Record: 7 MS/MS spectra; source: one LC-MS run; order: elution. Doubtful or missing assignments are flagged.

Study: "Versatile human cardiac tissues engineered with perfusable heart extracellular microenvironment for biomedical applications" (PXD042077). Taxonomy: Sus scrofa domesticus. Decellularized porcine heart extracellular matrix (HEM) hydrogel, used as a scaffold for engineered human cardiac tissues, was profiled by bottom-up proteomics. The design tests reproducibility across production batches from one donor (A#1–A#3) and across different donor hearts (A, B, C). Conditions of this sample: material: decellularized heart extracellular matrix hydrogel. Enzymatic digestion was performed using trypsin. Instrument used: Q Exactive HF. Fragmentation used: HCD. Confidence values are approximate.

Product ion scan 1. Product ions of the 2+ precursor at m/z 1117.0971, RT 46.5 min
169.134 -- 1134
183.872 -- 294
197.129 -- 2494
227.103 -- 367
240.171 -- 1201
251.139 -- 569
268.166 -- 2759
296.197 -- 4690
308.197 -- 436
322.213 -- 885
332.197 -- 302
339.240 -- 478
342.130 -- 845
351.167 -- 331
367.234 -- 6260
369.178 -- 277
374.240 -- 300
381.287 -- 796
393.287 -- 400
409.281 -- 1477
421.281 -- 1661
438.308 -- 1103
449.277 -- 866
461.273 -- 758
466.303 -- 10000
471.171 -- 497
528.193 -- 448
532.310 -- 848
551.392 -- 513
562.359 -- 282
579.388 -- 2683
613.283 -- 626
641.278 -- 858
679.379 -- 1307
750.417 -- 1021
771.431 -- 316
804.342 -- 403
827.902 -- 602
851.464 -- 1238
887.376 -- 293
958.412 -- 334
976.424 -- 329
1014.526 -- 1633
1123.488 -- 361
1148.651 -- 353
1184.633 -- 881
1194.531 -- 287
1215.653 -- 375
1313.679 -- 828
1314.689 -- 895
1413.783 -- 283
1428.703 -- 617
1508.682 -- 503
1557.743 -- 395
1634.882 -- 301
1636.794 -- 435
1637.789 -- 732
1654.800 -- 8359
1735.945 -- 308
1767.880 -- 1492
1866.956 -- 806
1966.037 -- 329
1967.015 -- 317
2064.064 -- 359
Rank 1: [Carbamidomethyl]-IPVVLPEDEGIYTAFASNIK
Est. probability: 60%
Neutral mass: 2232.180 Da
Fragment ions:
169.134 -- 1134 "internal-PV-28"
183.872 -- 294 "unassigned"
197.129 -- 2494 "internal-PV"
227.103 -- 367 "internal-PE"
240.171 -- 1201 "a2"
251.139 -- 569 "unassigned"
268.166 -- 2759 "b2"
296.197 -- 4690 "internal-PVV"
308.197 -- 436 "unassigned"
322.213 -- 885 "unassigned"
332.197 -- 302 "unassigned"
339.240 -- 478 "a3"
342.130 -- 845 "internal-PED"
351.167 -- 331 "unassigned"
367.234 -- 6260 "b3"
369.178 -- 277 "unassigned"
374.240 -- 300 "y3"
381.287 -- 796 "unassigned"
393.287 -- 400 "unassigned"
409.281 -- 1477 "internal-PVVL"
421.281 -- 1661 "unassigned"
438.308 -- 1103 "a4"
449.277 -- 866 "unassigned"
461.273 -- 758 "y4"
466.303 -- 10000 "b4"
471.171 -- 497 "internal-PEDE"
528.193 -- 448 "internal-PEDEG"
532.310 -- 848 "y5"
551.392 -- 513 "a5"
562.359 -- 282 "unassigned"
579.388 -- 2683 "b5"
613.283 -- 626 "unassigned"
641.278 -- 858 "internal-PEDEGI"
679.379 -- 1307 "y6"
750.417 -- 1021 "y7"
771.431 -- 316 "unassigned"
804.342 -- 403 "unassigned"
827.902 -- 602 "y15^2"
851.464 -- 1238 "y8"
887.376 -- 293 "unassigned"
958.412 -- 334 "unassigned"
976.424 -- 329 "unassigned"
1014.526 -- 1633 "y9"
1123.488 -- 361 "unassigned"
1148.651 -- 353 "unassigned"
1184.633 -- 881 "y11"
1194.531 -- 287 "unassigned"
1215.653 -- 375 "unassigned"
1313.679 -- 828 "y12"
1314.689 -- 895 "y12 M+1"
1413.783 -- 283 "unassigned"
1428.703 -- 617 "y13"
1508.682 -- 503 "unassigned"
1557.743 -- 395 "y14"
1634.882 -- 301 "unassigned"
1636.794 -- 435 "y15-18"
1637.789 -- 732 "y15-18 M+1"
1654.800 -- 8359 "y15"
1735.945 -- 308 "unassigned"
1767.880 -- 1492 "y16"
1866.956 -- 806 "y17"
1966.037 -- 329 "y18"
1967.015 -- 317 "unassigned"
2064.064 -- 359 "unassigned"

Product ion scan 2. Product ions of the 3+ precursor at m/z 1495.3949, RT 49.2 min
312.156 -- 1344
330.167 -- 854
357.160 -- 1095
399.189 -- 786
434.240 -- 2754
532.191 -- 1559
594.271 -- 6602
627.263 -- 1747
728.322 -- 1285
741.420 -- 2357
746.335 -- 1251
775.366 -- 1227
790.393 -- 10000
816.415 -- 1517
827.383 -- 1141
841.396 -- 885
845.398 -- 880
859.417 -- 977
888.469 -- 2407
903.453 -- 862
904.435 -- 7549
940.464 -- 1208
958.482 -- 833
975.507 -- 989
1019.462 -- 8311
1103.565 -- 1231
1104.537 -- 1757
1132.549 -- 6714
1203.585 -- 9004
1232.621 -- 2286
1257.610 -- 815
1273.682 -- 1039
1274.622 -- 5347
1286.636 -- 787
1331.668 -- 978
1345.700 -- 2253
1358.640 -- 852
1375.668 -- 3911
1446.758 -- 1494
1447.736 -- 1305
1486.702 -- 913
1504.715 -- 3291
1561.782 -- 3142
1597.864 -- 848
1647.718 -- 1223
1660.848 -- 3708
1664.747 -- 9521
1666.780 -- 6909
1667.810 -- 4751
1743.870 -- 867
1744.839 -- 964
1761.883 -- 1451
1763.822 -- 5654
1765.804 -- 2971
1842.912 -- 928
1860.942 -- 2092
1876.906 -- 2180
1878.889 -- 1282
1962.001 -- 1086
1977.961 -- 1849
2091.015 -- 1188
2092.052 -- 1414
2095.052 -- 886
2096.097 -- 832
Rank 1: VTEKPSVFSQELTDVTVTEGEDLTLVC[Carbamidomethyl]ETAALDNPVC[Carbamidomethyl]WTK as its M+2 isotope
Est. probability: 99%
Molecular formula: C194H309N47O70S2; Theoretical neutral mass: 4481.1506 Da; Explained intensity: 71%; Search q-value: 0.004; Neutral mass: 4483.163 Da (M+2 peak)
Fragment ions:
312.156 -- 1344 "b3-18"
330.167 -- 854 "b3"
357.160 -- 1095 "internal-PVC[Carbamidomethyl]"
399.189 -- 786 "unassigned"
434.240 -- 2754 "y3"
532.191 -- 1559 "unassigned"
594.271 -- 6602 "y4"
627.263 -- 1747 "unassigned"
728.322 -- 1285 "unassigned"
741.420 -- 2357 "b7"
746.335 -- 1251 "unassigned"
775.366 -- 1227 "unassigned"
790.393 -- 10000 "y6"
816.415 -- 1517 "unassigned"
827.383 -- 1141 "unassigned"
841.396 -- 885 "unassigned"
845.398 -- 880 "unassigned"
859.417 -- 977 "unassigned"
888.469 -- 2407 "unassigned"
903.453 -- 862 "unassigned"
904.435 -- 7549 "y7"
940.464 -- 1208 "unassigned"
958.482 -- 833 "b9-17"
975.507 -- 989 "b9"
1019.462 -- 8311 "y8"
1103.565 -- 1231 "b10"
1104.537 -- 1757 "unassigned"
1132.549 -- 6714 "y9"
1203.585 -- 9004 "y10"
1232.621 -- 2286 "b11"
1257.610 -- 815 "y11-17"
1273.682 -- 1039 "unassigned"
1274.622 -- 5347 "y11"
1286.636 -- 787 "unassigned"
1331.668 -- 978 "unassigned"
1345.700 -- 2253 "b12"
1358.640 -- 852 "y12-17"
1375.668 -- 3911 "y12"
1446.758 -- 1494 "b13"
1447.736 -- 1305 "unassigned"
1486.702 -- 913 "y13-18"
1504.715 -- 3291 "y13"
1561.782 -- 3142 "b14"
1597.864 -- 848 "unassigned"
1647.718 -- 1223 "y14-17"
1660.848 -- 3708 "b15"
1664.747 -- 9521 "y14"
1666.780 -- 6909 "unassigned"
1667.810 -- 4751 "unassigned"
1743.870 -- 867 "b16-18"
1744.839 -- 964 "unassigned"
1761.883 -- 1451 "b16"
1763.822 -- 5654 "y15"
1765.804 -- 2971 "unassigned"
1842.912 -- 928 "unassigned"
1860.942 -- 2092 "b17"
1876.906 -- 2180 "y16"
1878.889 -- 1282 "unassigned"
1962.001 -- 1086 "b18"
1977.961 -- 1849 "y17"
2091.015 -- 1188 "unassigned"
2092.052 -- 1414 "unassigned"
2095.052 -- 886 "unassigned"
2096.097 -- 832 "unassigned"

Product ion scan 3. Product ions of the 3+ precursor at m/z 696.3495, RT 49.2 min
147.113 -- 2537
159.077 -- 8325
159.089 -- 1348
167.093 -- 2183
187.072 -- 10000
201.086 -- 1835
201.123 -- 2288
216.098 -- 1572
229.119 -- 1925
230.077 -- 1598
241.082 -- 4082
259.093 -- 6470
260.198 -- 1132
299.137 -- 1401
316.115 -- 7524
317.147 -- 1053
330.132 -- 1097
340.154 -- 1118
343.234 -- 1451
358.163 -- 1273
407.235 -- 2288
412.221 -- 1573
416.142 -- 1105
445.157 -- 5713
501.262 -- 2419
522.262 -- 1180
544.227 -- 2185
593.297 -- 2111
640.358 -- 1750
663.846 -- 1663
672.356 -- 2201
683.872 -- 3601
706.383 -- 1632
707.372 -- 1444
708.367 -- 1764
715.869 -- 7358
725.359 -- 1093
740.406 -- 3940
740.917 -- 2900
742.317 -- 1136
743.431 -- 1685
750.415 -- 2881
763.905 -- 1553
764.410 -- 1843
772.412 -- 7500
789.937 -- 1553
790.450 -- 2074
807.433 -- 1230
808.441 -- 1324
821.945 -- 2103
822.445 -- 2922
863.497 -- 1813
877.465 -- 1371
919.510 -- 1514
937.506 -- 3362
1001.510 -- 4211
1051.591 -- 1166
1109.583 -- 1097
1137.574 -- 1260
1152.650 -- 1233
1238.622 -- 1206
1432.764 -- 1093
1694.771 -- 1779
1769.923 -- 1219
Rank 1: DAEEVISQTIH[Carbamidomethyl]TIADM[Oxidation]IK
Est. probability: 90%
Molecular formula: C88H147N23O33S; Theoretical neutral mass: 2086.0252 Da; Explained intensity: 74%; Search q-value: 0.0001; Neutral mass: 2086.027 Da
Fragment ions:
147.113 -- 2537 "y1"
159.077 -- 8325 "a2"
159.089 -- 1348 "unassigned"
167.093 -- 2183 "unassigned"
187.072 -- 10000 "b2"
201.086 -- 1835 "internal-AE"
201.123 -- 2288 "internal-IS"
216.098 -- 1572 "internal-SQ"
229.119 -- 1925 "internal-EV"
230.077 -- 1598 "unassigned"
241.082 -- 4082 "internal-EE-18"
259.093 -- 6470 "internal-EE"
260.198 -- 1132 "y2"
299.137 -- 1401 "internal-SQT-18"
316.115 -- 7524 "b3"
317.147 -- 1053 "internal-SQT"
330.132 -- 1097 "internal-AEE"
340.154 -- 1118 "internal-EEV-18"
343.234 -- 1451 "y3-64"
358.163 -- 1273 "internal-EEV"
407.235 -- 2288 "y3"
412.221 -- 1573 "unassigned"
416.142 -- 1105 "unassigned"
445.157 -- 5713 "b4"
501.262 -- 2419 "y8^2"
522.262 -- 1180 "y4"
544.227 -- 2185 "b5"
593.297 -- 2111 "y5"
640.358 -- 1750 "y11-64^2"
663.846 -- 1663 "y11-17^2"
672.356 -- 2201 "y11^2"
683.872 -- 3601 "y12-64^2"
706.383 -- 1632 "y6"
707.372 -- 1444 "unassigned"
708.367 -- 1764 "unassigned"
715.869 -- 7358 "y12^2"
725.359 -- 1093 "unassigned"
740.406 -- 3940 "unassigned"
740.917 -- 2900 "unassigned"
742.317 -- 1136 "unassigned"
743.431 -- 1685 "y7-64"
750.415 -- 2881 "unassigned"
763.905 -- 1553 "y13-17^2"
764.410 -- 1843 "y13-17^2 M+1"
772.412 -- 7500 "y13^2"
789.937 -- 1553 "unassigned"
790.450 -- 2074 "unassigned"
807.433 -- 1230 "y7"
808.441 -- 1324 "unassigned"
821.945 -- 2103 "y14^2"
822.445 -- 2922 "y14^2 M+1"
863.497 -- 1813 "unassigned"
877.465 -- 1371 "y15-18^2"
919.510 -- 1514 "unassigned"
937.506 -- 3362 "y8-64"
1001.510 -- 4211 "y8"
1051.591 -- 1166 "unassigned"
1109.583 -- 1097 "unassigned"
1137.574 -- 1260 "unassigned"
1152.650 -- 1233 "unassigned"
1238.622 -- 1206 "unassigned"
1432.764 -- 1093 "unassigned"
1694.771 -- 1779 "unassigned"
1769.923 -- 1219 "unassigned"

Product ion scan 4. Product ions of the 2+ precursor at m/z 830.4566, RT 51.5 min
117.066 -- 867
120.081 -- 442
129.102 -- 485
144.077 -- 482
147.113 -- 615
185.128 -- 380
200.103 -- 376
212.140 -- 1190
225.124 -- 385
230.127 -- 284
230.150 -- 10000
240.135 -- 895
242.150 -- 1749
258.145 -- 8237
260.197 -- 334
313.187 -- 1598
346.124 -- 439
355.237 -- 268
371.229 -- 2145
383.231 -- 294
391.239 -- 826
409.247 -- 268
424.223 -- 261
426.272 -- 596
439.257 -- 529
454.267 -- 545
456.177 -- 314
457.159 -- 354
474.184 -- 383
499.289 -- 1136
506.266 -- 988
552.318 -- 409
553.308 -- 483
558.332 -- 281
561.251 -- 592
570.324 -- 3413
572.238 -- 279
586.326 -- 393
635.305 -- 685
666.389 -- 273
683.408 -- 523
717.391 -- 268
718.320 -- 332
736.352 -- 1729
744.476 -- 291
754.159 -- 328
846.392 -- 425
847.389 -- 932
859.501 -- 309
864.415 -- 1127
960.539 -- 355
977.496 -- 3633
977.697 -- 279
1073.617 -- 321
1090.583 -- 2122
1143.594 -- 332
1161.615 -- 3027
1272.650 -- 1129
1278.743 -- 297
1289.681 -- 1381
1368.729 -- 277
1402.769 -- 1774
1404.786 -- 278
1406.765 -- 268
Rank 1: [Carbamidomethyl]-SLLQAILQTEDMLK
Est. probability: 60%
Neutral mass: 1658.899 Da
Fragment ions:
117.066 -- 867 "a1"
120.081 -- 442 "unassigned"
129.102 -- 485 "y1-18"
144.077 -- 482 "unassigned"
147.113 -- 615 "y1"
185.128 -- 380 "internal-AI"
200.103 -- 376 "internal-QA"
212.140 -- 1190 "unassigned"
225.124 -- 385 "unassigned"
230.127 -- 284 "unassigned"
230.150 -- 10000 "a2"
240.135 -- 895 "b2-18"
242.150 -- 1749 "internal-LQ"
258.145 -- 8237 "b2"
260.197 -- 334 "y2"
313.187 -- 1598 "internal-LQA"
346.124 -- 439 "internal-TED"
355.237 -- 268 "internal-LLQ"
371.229 -- 2145 "b3"
383.231 -- 294 "unassigned"
391.239 -- 826 "y3"
409.247 -- 268 "unassigned"
424.223 -- 261 "unassigned"
426.272 -- 596 "internal-LLQA"
439.257 -- 529 "unassigned"
454.267 -- 545 "unassigned"
456.177 -- 314 "unassigned"
457.159 -- 354 "unassigned"
474.184 -- 383 "internal-QTED"
499.289 -- 1136 "b4"
506.266 -- 988 "y4"
552.318 -- 409 "b5-18"
553.308 -- 483 "unassigned"
558.332 -- 281 "unassigned"
561.251 -- 592 "unassigned"
570.324 -- 3413 "b5"
572.238 -- 279 "unassigned"
586.326 -- 393 "unassigned"
635.305 -- 685 "y5"
666.389 -- 273 "b6-17"
683.408 -- 523 "b6"
717.391 -- 268 "unassigned"
718.320 -- 332 "unassigned"
736.352 -- 1729 "y6"
744.476 -- 291 "unassigned"
754.159 -- 328 "unassigned"
846.392 -- 425 "unassigned"
847.389 -- 932 "y7-17"
859.501 -- 309 "unassigned"
864.415 -- 1127 "y7"
960.539 -- 355 "unassigned"
977.496 -- 3633 "y8"
977.697 -- 279 "unassigned"
1073.617 -- 321 "unassigned"
1090.583 -- 2122 "y9"
1143.594 -- 332 "unassigned"
1161.615 -- 3027 "y10"
1272.650 -- 1129 "y11-17"
1278.743 -- 297 "unassigned"
1289.681 -- 1381 "y11"
1368.729 -- 277 "unassigned"
1402.769 -- 1774 "y12"
1404.786 -- 278 "unassigned"
1406.765 -- 268 "unassigned"

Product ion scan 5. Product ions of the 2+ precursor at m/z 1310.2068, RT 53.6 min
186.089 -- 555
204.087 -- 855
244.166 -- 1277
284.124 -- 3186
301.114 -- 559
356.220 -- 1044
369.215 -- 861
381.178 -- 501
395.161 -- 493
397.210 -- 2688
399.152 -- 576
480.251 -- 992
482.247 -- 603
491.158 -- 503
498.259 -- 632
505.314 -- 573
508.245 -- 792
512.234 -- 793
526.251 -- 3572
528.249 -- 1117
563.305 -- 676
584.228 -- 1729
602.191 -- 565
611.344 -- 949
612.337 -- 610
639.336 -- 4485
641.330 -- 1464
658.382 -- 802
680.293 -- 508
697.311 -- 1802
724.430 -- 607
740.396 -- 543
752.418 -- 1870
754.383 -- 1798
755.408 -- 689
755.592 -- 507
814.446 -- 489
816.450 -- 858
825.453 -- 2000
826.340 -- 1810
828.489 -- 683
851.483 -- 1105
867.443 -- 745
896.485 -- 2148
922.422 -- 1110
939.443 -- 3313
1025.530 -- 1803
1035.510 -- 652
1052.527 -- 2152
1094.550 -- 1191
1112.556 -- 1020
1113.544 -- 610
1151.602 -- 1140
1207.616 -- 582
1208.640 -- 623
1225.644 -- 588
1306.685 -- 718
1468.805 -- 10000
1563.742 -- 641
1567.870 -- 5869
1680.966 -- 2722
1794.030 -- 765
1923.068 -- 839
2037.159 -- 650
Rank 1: NADPGELELIVPS[Formyl]PAFILAAESLPK
Est. probability: 35%
Neutral mass: 2618.399 Da
Fragment ions:
186.089 -- 555 "b2"
204.087 -- 855 "unassigned"
244.166 -- 1277 "y2"
284.124 -- 3186 "internal-ADP"
301.114 -- 559 "b3"
356.220 -- 1044 "internal-LEL"
369.215 -- 861 "unassigned"
381.178 -- 501 "internal-PS[Formyl]PA"
395.161 -- 493 "unassigned"
397.210 -- 2688 "internal-PGEL"
399.152 -- 576 "internal-DPGE"
480.251 -- 992 "unassigned"
482.247 -- 603 "unassigned"
491.158 -- 503 "unassigned"
498.259 -- 632 "unassigned"
505.314 -- 573 "unassigned"
508.245 -- 792 "unassigned"
512.234 -- 793 "unassigned"
526.251 -- 3572 "internal-PGELE"
528.249 -- 1117 "internal-PS[Formyl]PAF"
563.305 -- 676 "unassigned"
584.228 -- 1729 "b6"
602.191 -- 565 "unassigned"
611.344 -- 949 "unassigned"
612.337 -- 610 "unassigned"
639.336 -- 4485 "internal-PGELEL"
641.330 -- 1464 "internal-PS[Formyl]PAFI"
658.382 -- 802 "unassigned"
680.293 -- 508 "b7-17"
697.311 -- 1802 "b7"
724.430 -- 607 "unassigned"
740.396 -- 543 "unassigned"
752.418 -- 1870 "unassigned"
754.383 -- 1798 "unassigned"
755.408 -- 689 "unassigned"
755.592 -- 507 "unassigned"
814.446 -- 489 "unassigned"
816.450 -- 858 "unassigned"
825.453 -- 2000 "unassigned"
826.340 -- 1810 "unassigned"
828.489 -- 683 "y8"
851.483 -- 1105 "unassigned"
867.443 -- 745 "unassigned"
896.485 -- 2148 "unassigned"
922.422 -- 1110 "b9-17"
939.443 -- 3313 "b9"
1025.530 -- 1803 "unassigned"
1035.510 -- 652 "b10-17"
1052.527 -- 2152 "b10"
1094.550 -- 1191 "unassigned"
1112.556 -- 1020 "unassigned"
1113.544 -- 610 "unassigned"
1151.602 -- 1140 "b11"
1207.616 -- 582 "unassigned"
1208.640 -- 623 "y23-18^2"
1225.644 -- 588 "unassigned"
1306.685 -- 718 "unassigned"
1468.805 -- 10000 "y14"
1563.742 -- 641 "unassigned"
1567.870 -- 5869 "y15"
1680.966 -- 2722 "y16"
1794.030 -- 765 "y17"
1923.068 -- 839 "y18"
2037.159 -- 650 "unassigned"

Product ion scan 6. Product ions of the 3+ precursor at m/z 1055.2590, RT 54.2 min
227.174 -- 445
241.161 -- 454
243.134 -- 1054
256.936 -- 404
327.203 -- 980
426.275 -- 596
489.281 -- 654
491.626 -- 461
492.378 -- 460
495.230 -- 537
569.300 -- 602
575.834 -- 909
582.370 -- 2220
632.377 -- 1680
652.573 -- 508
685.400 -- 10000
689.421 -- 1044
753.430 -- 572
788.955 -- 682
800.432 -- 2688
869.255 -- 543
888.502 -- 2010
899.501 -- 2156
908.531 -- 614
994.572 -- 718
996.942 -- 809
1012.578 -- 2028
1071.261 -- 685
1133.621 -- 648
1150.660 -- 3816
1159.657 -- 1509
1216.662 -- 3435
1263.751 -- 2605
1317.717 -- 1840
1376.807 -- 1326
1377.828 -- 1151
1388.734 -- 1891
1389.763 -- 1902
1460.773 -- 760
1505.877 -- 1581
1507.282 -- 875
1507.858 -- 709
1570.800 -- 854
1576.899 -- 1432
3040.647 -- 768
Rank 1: [Carbamyl]-IGLVRPGTALELLEAQAATGFIVDPVSNLR
Est. probability: 80%
Neutral mass: 3162.755 Da
Fragment ions:
227.174 -- 445 "internal-LL"
241.161 -- 454 "unassigned"
243.134 -- 1054 "internal-LE"
256.936 -- 404 "unassigned"
327.203 -- 980 "b3"
426.275 -- 596 "b4"
489.281 -- 654 "y4"
491.626 -- 461 "unassigned"
492.378 -- 460 "unassigned"
495.230 -- 537 "unassigned"
569.300 -- 602 "unassigned"
575.834 -- 909 "b11^2"
582.370 -- 2220 "b5"
632.377 -- 1680 "b12^2"
652.573 -- 508 "unassigned"
685.400 -- 10000 "y6"
689.421 -- 1044 "unassigned"
753.430 -- 572 "b14^2"
788.955 -- 682 "b15^2"
800.432 -- 2688 "y7"
869.255 -- 543 "unassigned"
888.502 -- 2010 "b17^2"
899.501 -- 2156 "y8"
908.531 -- 614 "b9"
994.572 -- 718 "y9-18"
996.942 -- 809 "unassigned"
1012.578 -- 2028 "y9"
1071.261 -- 685 "unassigned"
1133.621 -- 648 "b11-17"
1150.660 -- 3816 "b11"
1159.657 -- 1509 "y10"
1216.662 -- 3435 "y11"
1263.751 -- 2605 "b12"
1317.717 -- 1840 "y12"
1376.807 -- 1326 "b13"
1377.828 -- 1151 "unassigned"
1388.734 -- 1891 "y13"
1389.763 -- 1902 "unassigned"
1460.773 -- 760 "unassigned"
1505.877 -- 1581 "b14"
1507.282 -- 875 "unassigned"
1507.858 -- 709 "unassigned"
1570.800 -- 854 "y15-17"
1576.899 -- 1432 "b15"
3040.647 -- 768 "unassigned"

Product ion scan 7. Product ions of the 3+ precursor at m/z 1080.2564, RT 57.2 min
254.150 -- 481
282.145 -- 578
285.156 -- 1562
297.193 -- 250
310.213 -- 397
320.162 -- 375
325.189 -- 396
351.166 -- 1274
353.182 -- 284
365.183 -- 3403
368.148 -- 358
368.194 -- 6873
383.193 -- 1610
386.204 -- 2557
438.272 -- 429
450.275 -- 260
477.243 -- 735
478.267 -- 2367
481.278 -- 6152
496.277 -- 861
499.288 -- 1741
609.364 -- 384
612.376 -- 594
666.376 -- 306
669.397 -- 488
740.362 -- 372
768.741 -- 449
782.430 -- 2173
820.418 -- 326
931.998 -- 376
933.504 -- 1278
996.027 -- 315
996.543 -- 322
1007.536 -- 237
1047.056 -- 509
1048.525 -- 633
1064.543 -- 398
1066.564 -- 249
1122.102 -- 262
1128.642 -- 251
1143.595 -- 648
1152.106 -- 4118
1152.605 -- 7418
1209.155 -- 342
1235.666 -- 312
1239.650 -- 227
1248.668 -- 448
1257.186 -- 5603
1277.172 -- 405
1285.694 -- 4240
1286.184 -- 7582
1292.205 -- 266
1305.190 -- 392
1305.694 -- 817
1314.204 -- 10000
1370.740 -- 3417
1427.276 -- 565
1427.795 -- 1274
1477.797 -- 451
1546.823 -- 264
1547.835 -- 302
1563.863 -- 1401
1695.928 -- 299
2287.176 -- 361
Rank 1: [Carbamyl]-QLTLLGGPIPNTGAALDFVLRDILTESAGSR
Est. probability: 90%
Molecular formula: C142H236N40O46; Theoretical neutral mass: 3237.7357 Da; Explained intensity: 71%; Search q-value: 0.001; Neutral mass: 3237.747 Da
Fragment ions:
254.150 -- 481 "unassigned"
282.145 -- 578 "unassigned"
285.156 -- 1562 "b2"
297.193 -- 250 "unassigned"
310.213 -- 397 "unassigned"
320.162 -- 375 "unassigned"
325.189 -- 396 "internal-IPN"
351.166 -- 1274 "unassigned"
353.182 -- 284 "unassigned"
365.183 -- 3403 "unassigned"
368.148 -- 358 "unassigned"
368.194 -- 6873 "b3-18"
383.193 -- 1610 "unassigned"
386.204 -- 2557 "b3"
438.272 -- 429 "unassigned"
450.275 -- 260 "unassigned"
477.243 -- 735 "y5"
478.267 -- 2367 "unassigned"
481.278 -- 6152 "b4-18"
496.277 -- 861 "unassigned"
499.288 -- 1741 "b4"
609.364 -- 384 "unassigned"
612.376 -- 594 "b5"
666.376 -- 306 "unassigned"
669.397 -- 488 "b6"
740.362 -- 372 "unassigned"
768.741 -- 449 "unassigned"
782.430 -- 2173 "y14^2"
820.418 -- 326 "y8"
931.998 -- 376 "y17^2"
933.504 -- 1278 "y9"
996.027 -- 315 "y19^2"
996.543 -- 322 "unassigned"
1007.536 -- 237 "unassigned"
1047.056 -- 509 "unassigned"
1048.525 -- 633 "y10"
1064.543 -- 398 "unassigned"
1066.564 -- 249 "unassigned"
1122.102 -- 262 "unassigned"
1128.642 -- 251 "unassigned"
1143.595 -- 648 "y22-17^2"
1152.106 -- 4118 "y22^2"
1152.605 -- 7418 "y22^2 M+1"
1209.155 -- 342 "unassigned"
1235.666 -- 312 "unassigned"
1239.650 -- 227 "unassigned"
1248.668 -- 448 "y24-17^2"
1257.186 -- 5603 "y24^2"
1277.172 -- 405 "y25-17^2"
1285.694 -- 4240 "y25^2"
1286.184 -- 7582 "unassigned"
1292.205 -- 266 "unassigned"
1305.190 -- 392 "y26-18^2"
1305.694 -- 817 "b13"
1314.204 -- 10000 "y26^2"
1370.740 -- 3417 "y27^2"
1427.276 -- 565 "y28^2"
1427.795 -- 1274 "unassigned"
1477.797 -- 451 "y29^2"
1546.823 -- 264 "y14-17"
1547.835 -- 302 "y14-17 M+1"
1563.863 -- 1401 "y14"
1695.928 -- 299 "unassigned"
2287.176 -- 361 "unassigned"